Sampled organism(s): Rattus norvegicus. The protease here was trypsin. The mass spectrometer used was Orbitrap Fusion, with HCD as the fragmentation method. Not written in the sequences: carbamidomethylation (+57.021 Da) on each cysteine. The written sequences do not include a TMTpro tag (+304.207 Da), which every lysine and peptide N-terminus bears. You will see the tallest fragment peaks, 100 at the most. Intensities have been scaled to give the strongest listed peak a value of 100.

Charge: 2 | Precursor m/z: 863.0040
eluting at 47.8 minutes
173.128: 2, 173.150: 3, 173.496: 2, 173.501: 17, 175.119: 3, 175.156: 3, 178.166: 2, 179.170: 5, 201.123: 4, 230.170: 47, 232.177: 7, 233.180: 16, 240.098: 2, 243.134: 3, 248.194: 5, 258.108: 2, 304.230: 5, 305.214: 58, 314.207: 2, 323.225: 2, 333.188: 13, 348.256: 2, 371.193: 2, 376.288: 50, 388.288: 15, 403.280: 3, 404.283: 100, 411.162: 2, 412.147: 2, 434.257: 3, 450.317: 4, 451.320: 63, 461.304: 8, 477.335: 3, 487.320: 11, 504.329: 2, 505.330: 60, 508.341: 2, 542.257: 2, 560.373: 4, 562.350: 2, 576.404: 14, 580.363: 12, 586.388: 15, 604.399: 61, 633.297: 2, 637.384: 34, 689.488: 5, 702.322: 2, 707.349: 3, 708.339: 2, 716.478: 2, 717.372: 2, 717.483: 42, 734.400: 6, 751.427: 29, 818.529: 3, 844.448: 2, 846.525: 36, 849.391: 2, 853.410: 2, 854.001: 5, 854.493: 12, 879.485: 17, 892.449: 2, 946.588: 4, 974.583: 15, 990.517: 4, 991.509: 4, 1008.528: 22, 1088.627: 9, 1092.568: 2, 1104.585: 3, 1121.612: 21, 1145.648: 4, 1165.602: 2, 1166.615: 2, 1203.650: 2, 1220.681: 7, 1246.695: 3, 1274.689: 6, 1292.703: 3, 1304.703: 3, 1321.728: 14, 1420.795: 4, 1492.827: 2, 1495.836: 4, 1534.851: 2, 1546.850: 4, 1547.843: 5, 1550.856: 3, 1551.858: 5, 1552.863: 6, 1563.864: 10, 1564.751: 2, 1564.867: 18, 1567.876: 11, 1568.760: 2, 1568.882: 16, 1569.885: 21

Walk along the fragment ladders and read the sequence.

The precursor ion at m/z 863.0040 carries charge 2+, so its neutral mass is 1723.993 Da.

The y ions, taken from the C-terminus, build up from water plus a proton (19.018):
y1 451.320: +432.302 = K(+304.21)
y2 580.363: +129.043 = E
y3 637.384: +57.021 = G
y4 751.427: +114.043 = N
y5 879.485: +128.058 = Q
y6 1008.528: +129.043 = E
y7 1121.612: +113.084 = L/I
y8 1220.681: +99.069 = V
y9 1321.728: +101.047 = T
Intact peptide (MH+) less the final y ion: 403.27 = V with the terminal +304.21

Starting from a proton (1.007), the b series reads from the N-terminus:
b1 404.283: +403.276 = V with the terminal +304.21
b2 505.330: +101.047 = T
b3 604.399: +99.069 = V
b4 717.483: +113.084 = L/I
b5 846.525: +129.042 = E
b6 974.583: +128.058 = Q
b7 1088.627: +114.044 = N
b8 1145.648: +57.021 = G
b9 1274.689: +129.041 = E
The whole peptide (MH+ - H2O) lies 432.30 above the last b ion, matching K(+304.21)

The spectrum is assigned to VTVLEQNGEK, calculated mass 1723.997 Da. Caveat: nothing in these steps tells L from I.

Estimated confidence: 0.99
Ion assignments: {"404.283": "b1", "451.320": "y1", "604.399": "b3", "505.330": "b2", "305.214": "tag ion", "376.288": "a1", "717.483": "b4", "846.525": "b5", "637.384": "y3", "751.427": "y4", "1008.528": "y6", "1121.612": "y7", "879.485": "y5", "974.583": "b6", "586.388": "b3-H2O", "576.404": "a3", "1321.728": "y9", "854.493": "precursor-NH3(2+)", "580.363": "y2", "487.320": "b2-H2O", "1088.627": "b7", "1220.681": "y8", "1274.689": "b9", "734.400": "y4-NH3", "689.488": "a4", "854.001": "precursor-H2O(2+)", "990.517": "y6-H2O", "201.123": "internal TV", "1145.648": "b8", "991.509": "y6-NH3", "946.588": "a6", "1246.695": "a9", "1304.703": "y9-NH3", "477.335": "a2", "1104.585": "y7-NH3", "243.134": "internal LE", "818.529": "a5", "314.207": "internal TVL", "240.098": "internal EQ-H2O", "371.193": "internal LEQ", "1203.650": "y8-NH3", "562.350": "y2-H2O", "258.108": "internal EQ", "173.128": "internal TV-CO"}